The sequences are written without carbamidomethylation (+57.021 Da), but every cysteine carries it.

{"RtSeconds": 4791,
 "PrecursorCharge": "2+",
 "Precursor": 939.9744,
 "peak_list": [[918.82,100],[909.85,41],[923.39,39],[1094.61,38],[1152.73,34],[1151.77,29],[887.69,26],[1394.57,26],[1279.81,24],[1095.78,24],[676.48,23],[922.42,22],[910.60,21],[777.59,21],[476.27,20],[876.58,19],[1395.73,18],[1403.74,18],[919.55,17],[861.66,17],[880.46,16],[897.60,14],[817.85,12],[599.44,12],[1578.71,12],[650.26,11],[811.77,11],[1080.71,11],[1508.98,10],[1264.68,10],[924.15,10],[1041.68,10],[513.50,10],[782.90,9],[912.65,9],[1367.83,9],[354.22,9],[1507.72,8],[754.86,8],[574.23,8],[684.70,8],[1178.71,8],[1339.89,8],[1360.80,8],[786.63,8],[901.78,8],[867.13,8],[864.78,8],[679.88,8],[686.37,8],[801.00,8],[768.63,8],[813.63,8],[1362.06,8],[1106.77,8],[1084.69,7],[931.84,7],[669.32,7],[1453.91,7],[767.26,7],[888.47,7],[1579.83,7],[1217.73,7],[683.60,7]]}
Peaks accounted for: y4 (476.27), y6 +SI (676.48), y7 +T (777.59), y10 +PGY (1094.61), y11 +G (1151.77), y12 +Q (1279.81), y13 +D (1394.57), y14 +I (1507.72), y15 +A (1578.71), b13 (1403.74), b16^2 +SLE (867.13), b3-H2O (354.22), b7-H2O (767.26), b7-NH3 (768.63), b10-H2O (1084.69), b9-NH3 or y8-H2O (922.42), y10 iso1 (1095.78), y13 iso1 (1395.73), y15 iso1 (1579.83)
Shortlist:
#1 (carb)-EKAIDQGPGYTSISLEK, 70%
#2 EK(carb)AIDQGPGYTSISLEK, 15%
Localization is not certain.
Precursor neutral mass: 1877.934 Da

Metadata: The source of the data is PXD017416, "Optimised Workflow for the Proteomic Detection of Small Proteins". The biological source of the sample is Bacillus subtilis subsp. subtilis str. 168. Conditions of this sample: strain: 168 trp+; material: cells; extract: Lys-C digest; method: LTQ Orbitrap Elite, CID. These are CID spectra. Expect fragment mass errors of up to 0.5 m/z.